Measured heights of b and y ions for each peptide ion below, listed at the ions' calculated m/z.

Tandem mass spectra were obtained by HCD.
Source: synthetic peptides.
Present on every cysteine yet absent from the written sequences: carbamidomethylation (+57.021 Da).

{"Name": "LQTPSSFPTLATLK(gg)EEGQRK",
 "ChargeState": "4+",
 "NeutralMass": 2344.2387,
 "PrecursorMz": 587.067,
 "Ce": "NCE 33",
 "peaks": [[147.113,190,"y1"],[242.150,280,"b2"],[303.214,50,"y2"],[343.198,150,"b3"],[488.294,120,"y4"],[494.762,80,"y7++"],[528.962,400,"y13+++"],[551.304,140,"y8++"],[601.828,320,"y9++"],[614.314,110,"b6"],[617.337,170,"y5"],[637.347,590,"y10++"],[668.357,110,"y17+++"],[693.889,400,"y11++"],[744.412,550,"y12++"],[746.379,340,"y6"],[792.939,1000,"y13++"],[909.989,80,"y15++"],[953.505,80,"y16++"],[959.483,50,"b9"],[988.517,260,"y7"],[1101.601,100,"y8"],[1202.649,140,"y9"],[1273.686,120,"y10"]]}

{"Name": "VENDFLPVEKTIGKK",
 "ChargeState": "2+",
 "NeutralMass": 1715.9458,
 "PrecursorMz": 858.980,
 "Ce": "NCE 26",
 "peaks": [[147.113,40,"y1"],[229.118,110,"b2"],[275.208,20,"y2"],[332.229,80,"y3"],[343.161,30,"b3"],[445.313,20,"y4"],[458.188,130,"b4"],[500.314,50,"y9++"],[546.361,50,"y5"],[556.856,20,"y10++"],[605.257,130,"b5"],[630.390,50,"y11++"],[674.456,50,"y6"],[687.903,30,"y12++"],[718.341,120,"b6"],[744.925,230,"y13++"],[785.927,50,"b14++"],[803.499,40,"y7"],[809.446,80,"y14++"],[902.567,10,"y8"],[914.462,10,"b8"],[999.620,1000,"y9"],[1043.504,10,"b9"],[1112.704,180,"y10"],[1259.772,70,"y11"],[1272.647,20,"b11"],[1374.799,30,"y12"],[1385.731,30,"b12"]]}

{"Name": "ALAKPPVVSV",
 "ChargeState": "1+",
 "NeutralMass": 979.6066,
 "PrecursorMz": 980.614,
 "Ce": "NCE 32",
 "peaks": [[185.128,20,"b2"],[256.166,20,"b3"],[384.261,10,"b4"],[481.313,70,"b5"],[500.308,40,"y5"],[597.361,1000,"y6"],[677.434,30,"b7"],[725.456,50,"y7"],[776.503,60,"b8"],[863.535,10,"b9"]]}

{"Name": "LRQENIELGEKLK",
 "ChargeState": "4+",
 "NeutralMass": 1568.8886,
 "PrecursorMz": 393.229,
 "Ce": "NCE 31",
 "peaks": [[147.113,270,"y1"],[199.629,30,"b3++"],[260.197,190,"y2"],[264.150,40,"b4++"],[270.192,310,"b2"],[287.682,200,"y5++"],[321.172,60,"b5++"],[344.224,330,"y6++"],[388.292,180,"y3"],[398.251,300,"b3"],[408.745,90,"y7++"],[465.287,70,"y8++"],[475.268,30,"b12+++"],[517.334,110,"y4"],[522.308,20,"y9++"],[527.294,410,"b4"],[574.356,1000,"y5"],[641.337,520,"b5"],[687.440,520,"y6"],[754.421,30,"b6"],[816.483,260,"y7"]]}

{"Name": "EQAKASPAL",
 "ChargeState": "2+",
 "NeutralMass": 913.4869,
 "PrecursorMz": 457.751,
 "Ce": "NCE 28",
 "peaks": [[132.102,1000,"y1"],[203.139,130,"y2"],[258.108,120,"b2"],[300.192,410,"y3"],[329.146,20,"b3"],[356.685,70,"b7++"],[387.224,70,"y4"],[392.203,40,"b8++"],[393.229,10,"y8++"],[457.241,10,"b4"],[528.278,40,"b5"],[586.356,140,"y6"],[615.310,150,"b6"],[657.393,540,"y7"],[712.362,10,"b7"],[783.400,230,"b8"],[785.452,10,"y8"]]}

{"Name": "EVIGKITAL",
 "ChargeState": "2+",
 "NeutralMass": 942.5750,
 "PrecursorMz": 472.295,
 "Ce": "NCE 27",
 "peaks": [[132.102,410,"y1"],[203.139,210,"y2"],[229.118,330,"b2"],[304.187,40,"y3"],[342.202,10,"b3"],[358.239,260,"y7++"],[417.271,40,"y4"],[545.366,90,"y5"],[602.387,1000,"y6"],[640.403,20,"b6"],[715.471,660,"y7"],[741.451,30,"b7"],[812.488,40,"b8"]]}

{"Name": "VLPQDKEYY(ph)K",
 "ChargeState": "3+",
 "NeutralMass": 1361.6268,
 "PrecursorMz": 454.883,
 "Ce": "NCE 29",
 "peaks": [[147.113,40,"y1"],[213.160,110,"b2"],[390.142,100,"y2"],[405.675,10,"y5++"],[463.189,20,"y6++"],[527.218,40,"y7++"],[553.206,100,"y3"],[575.744,1000,"y8++"],[632.286,40,"y9++"],[682.248,40,"y4"],[810.343,50,"y5"],[925.370,140,"y6"],[1053.429,10,"y7"]]}

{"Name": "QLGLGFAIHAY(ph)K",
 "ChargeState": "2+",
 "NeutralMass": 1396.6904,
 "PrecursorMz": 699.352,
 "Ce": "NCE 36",
 "peaks": [[147.113,320,"y1"],[242.150,240,"b2"],[299.171,230,"b3"],[390.142,480,"y2"],[391.683,30,"y6++"],[461.180,520,"y3"],[493.728,160,"y8++"],[578.781,30,"y10++"],[598.238,1000,"y4"],[711.323,230,"y5"],[929.428,160,"y7"],[986.450,520,"y8"],[1099.534,90,"y9"],[1156.555,360,"y10"]]}

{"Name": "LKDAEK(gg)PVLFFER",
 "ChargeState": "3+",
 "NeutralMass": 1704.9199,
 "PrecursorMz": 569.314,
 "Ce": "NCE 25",
 "peaks": [[175.119,60,"y1"],[242.186,140,"b2"],[299.653,50,"y4++"],[304.162,50,"y2"],[356.195,50,"y5++"],[357.213,40,"b3"],[400.219,240,"b6++"],[428.250,50,"b4"],[448.745,110,"b7++"],[451.230,310,"y3"],[454.255,430,"y7++"],[498.280,360,"b8++"],[554.822,300,"b9++"],[557.293,180,"b5"],[575.324,160,"y8++"],[598.298,1000,"y4"],[628.356,70,"b10++"],[639.846,40,"y9++"],[675.364,40,"y10++"],[711.382,920,"y5"],[732.878,160,"y11++"],[796.925,100,"y12++"],[799.431,410,"b6"],[810.451,170,"y6"],[907.504,650,"y7"],[995.552,140,"b8"],[1108.636,40,"b9"]]}

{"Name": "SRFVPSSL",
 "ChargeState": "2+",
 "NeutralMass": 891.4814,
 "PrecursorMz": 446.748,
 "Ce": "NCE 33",
 "peaks": [[132.102,570,"y1"],[219.134,360,"y2"],[244.140,120,"b2"],[294.169,30,"b5++"],[306.166,30,"y3"],[391.209,250,"b3"],[403.219,120,"y4"],[490.277,1000,"b4"],[587.330,20,"b5"],[674.362,300,"b6"],[761.394,210,"b7"]]}

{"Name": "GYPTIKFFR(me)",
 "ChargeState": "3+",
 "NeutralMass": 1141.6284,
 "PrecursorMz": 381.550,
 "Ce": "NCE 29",
 "peaks": [[189.135,190,"y1"],[221.092,120,"b2"],[242.139,10,"y3++"],[306.187,220,"y4++"],[336.203,220,"y2"],[362.729,100,"y5++"],[413.253,400,"y6++"],[461.779,780,"y7++"],[483.271,730,"y3"],[611.366,1000,"y4"],[724.450,660,"y5"],[825.498,470,"y6"]]}

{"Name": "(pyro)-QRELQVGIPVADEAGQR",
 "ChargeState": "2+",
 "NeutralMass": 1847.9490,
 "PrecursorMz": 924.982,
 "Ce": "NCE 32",
 "peaks": [[175.119,520,"y1"],[268.140,150,"b2"],[303.178,30,"y2"],[360.199,40,"y3"],[397.183,120,"b3"],[431.236,430,"y4"],[510.267,120,"b4"],[560.279,1000,"y5"],[638.326,90,"b5"],[675.306,90,"y6"],[737.394,110,"b6"],[746.343,110,"y7"],[794.416,90,"b7"],[845.411,20,"y8"],[907.500,520,"b8"],[942.464,810,"y9"],[1055.548,70,"y10"],[1103.621,50,"b10"],[1112.569,360,"y11"],[1174.658,70,"b11"],[1211.638,140,"y12"],[1289.685,670,"b12"],[1339.696,50,"y13"],[1418.727,170,"b13"],[1452.781,60,"y14"],[1546.786,40,"b15"],[1581.823,50,"y15"]]}

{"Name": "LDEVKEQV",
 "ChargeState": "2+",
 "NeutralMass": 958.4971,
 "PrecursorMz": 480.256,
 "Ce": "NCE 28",
 "peaks": [[118.086,150,"y1"],[229.118,960,"b2"],[246.145,40,"y2"],[358.161,280,"b3"],[366.200,40,"y6++"],[375.187,50,"y3"],[421.716,20,"b7++"],[457.229,50,"b4"],[503.282,550,"y4"],[585.324,70,"b5"],[602.351,430,"y5"],[714.367,240,"b6"],[731.393,870,"y6"],[842.425,140,"b7"],[846.420,1000,"y7"]]}

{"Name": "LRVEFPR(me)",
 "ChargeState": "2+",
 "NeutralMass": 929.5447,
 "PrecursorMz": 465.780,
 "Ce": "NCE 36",
 "peaks": [[189.135,690,"y1"],[249.655,20,"b4++"],[270.192,230,"b2"],[286.187,190,"y2"],[369.261,20,"b3"],[409.238,200,"y6++"],[433.256,440,"y3"],[498.303,660,"b4"],[562.298,470,"y4"],[645.372,620,"b5"],[661.367,1000,"y5"],[742.425,50,"b6"]]}